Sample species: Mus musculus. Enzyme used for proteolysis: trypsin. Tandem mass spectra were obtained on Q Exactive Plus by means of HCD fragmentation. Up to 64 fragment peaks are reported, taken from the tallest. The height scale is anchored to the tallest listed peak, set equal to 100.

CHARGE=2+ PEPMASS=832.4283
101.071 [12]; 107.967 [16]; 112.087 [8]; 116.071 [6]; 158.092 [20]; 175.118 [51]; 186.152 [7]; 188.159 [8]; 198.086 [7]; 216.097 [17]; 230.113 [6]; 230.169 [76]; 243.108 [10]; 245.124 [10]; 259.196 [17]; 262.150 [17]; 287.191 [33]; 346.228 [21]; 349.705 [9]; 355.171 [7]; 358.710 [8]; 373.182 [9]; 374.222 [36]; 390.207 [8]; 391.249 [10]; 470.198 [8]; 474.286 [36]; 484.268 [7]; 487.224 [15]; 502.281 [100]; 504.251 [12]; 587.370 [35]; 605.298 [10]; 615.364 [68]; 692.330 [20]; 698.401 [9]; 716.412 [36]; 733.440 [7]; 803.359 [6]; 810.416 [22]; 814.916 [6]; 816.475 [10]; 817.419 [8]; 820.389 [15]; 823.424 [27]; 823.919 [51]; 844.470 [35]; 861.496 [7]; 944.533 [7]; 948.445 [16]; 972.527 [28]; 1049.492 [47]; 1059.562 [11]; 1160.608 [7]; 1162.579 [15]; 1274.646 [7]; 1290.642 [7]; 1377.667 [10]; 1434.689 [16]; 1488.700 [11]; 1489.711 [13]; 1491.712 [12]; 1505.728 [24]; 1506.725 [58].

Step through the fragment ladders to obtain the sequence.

From precursor m/z 832.4283 and charge 2+, the neutral mass comes to 1662.842 Da.

Beginning at water plus a proton (19.018), read the y ions from the C-terminus:
y1 175.118: +156.100 = R
y2 262.150: +87.032 = S
y3 390.207: +128.057 = Q
y4 504.251: +114.044 = N
y5 605.298: +101.047 = T
y6 692.330: +87.032 = S
y7 820.389: +128.059 = Q
y8 948.445: +128.056 = Q
y9 1049.492: +101.047 = T
y10 1162.579: +113.087 = L/I
y11 1290.642: +128.063 = Q
y12 1377.667: +87.025 = S
The gap from the last y ion to the whole peptide (MH+) is 286.18, which corresponds to G with the terminal +229.16

b ions in order from the N-terminus, measured from a proton (1.007):
b1 287.191: +286.184 = G with the terminal +229.16
b2 374.222: +87.031 = S
b3 502.281: +128.059 = Q
b4 615.364: +113.083 = L/I
b5 716.412: +101.048 = T
b6 844.470: +128.058 = Q
b7 972.527: +128.057 = Q
b8 1059.562: +87.035 = S
b9 1160.608: +101.046 = T
b10 1274.646: +114.038 = N
Spacing between the final b ion and MH+ minus water: 371.19 = a gap, left open

The matching sequence is [TMT6plex]-GSQITQQSTNQSR, which has a calculated mass of 1662.849 Da. Caveat: nothing in these steps tells L from I.

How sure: near certain, 99%
Explained peaks: 175.118 y1+, 262.150 y2+, 390.207 y3+, 504.251 y4+, 605.298 y5+, 692.330 y6+, 820.389 y7+, 948.445 y8+, 1049.492 y9+, 1162.579 y10+, 1290.642 y11+, 1377.667 y12+, 287.191 b1+, 374.222 b2+, 502.281 b3+, 615.364 b4+, 716.412 b5+, 844.470 b6+, 972.527 b7+, 1059.562 b8+, 1160.608 b9+, 1274.646 b10+, 158.092 y1-NH3+, 245.124 y2-NH3+, 373.182 y3-NH3+, 487.224 y4-NH3+, 803.359 y7-NH3+, 484.268 b3-H2O+, 698.401 b5-H2O+, 259.196 a1+, 346.228 a2+, 474.286 a3+, 587.370 a4+, 816.475 a6+, 944.533 a7+, 823.424 prec-H2O++, 823.919 prec-NH3++, 198.086 int. SQ-H2O, 216.097 int. SQ, 230.113 int. TQ, 243.108 int. NQ, 101.071 immonium Q, 112.087 immonium R-NH3, 230.169 cleaved tag